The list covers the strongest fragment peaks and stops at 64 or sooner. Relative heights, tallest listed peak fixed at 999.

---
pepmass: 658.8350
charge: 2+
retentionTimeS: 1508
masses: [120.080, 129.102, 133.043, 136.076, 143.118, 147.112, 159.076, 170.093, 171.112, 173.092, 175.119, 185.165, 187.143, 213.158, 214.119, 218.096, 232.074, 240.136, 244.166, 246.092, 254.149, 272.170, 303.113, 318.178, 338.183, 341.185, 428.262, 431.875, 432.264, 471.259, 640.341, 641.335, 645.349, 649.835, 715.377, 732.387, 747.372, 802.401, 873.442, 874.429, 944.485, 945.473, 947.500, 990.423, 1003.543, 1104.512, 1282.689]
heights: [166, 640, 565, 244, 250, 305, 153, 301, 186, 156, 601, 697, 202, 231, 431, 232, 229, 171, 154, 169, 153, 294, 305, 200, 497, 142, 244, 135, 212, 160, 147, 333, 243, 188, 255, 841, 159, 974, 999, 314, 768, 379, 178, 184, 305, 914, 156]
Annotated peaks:
  175.119 y1 +R
  272.170 y2 +P
  428.262 y4 +GV
  715.377 y7 +ASE
  802.401 y8 +S
  873.442 y9 +A
  944.485 y10 +A
  1104.512 y11 +C(cam)
  213.158 b2 +VL
  185.165 a2
  649.835 precursor-H2O++
  254.149 int(GVP)
  303.113 int(C(cam)AA)
  133.043 imm. C(cam)
Peptide: VLC(cam)AASASEGVPR, confident
PTMs: carbamidomethylation on C3
Elemental formula: C54H93N17O19S
Calculated mass: 1315.6554 Da
Matched intensity: 46%
Bond coverage: 8 of 12
Measured neutral mass: 1315.655 Da
Order taken from the database: V1-L2, A7-E9, G10-V11

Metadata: The sample: material: tomb wall material. Cleaved with trypsin. The instrument used was Orbitrap Exploris 480.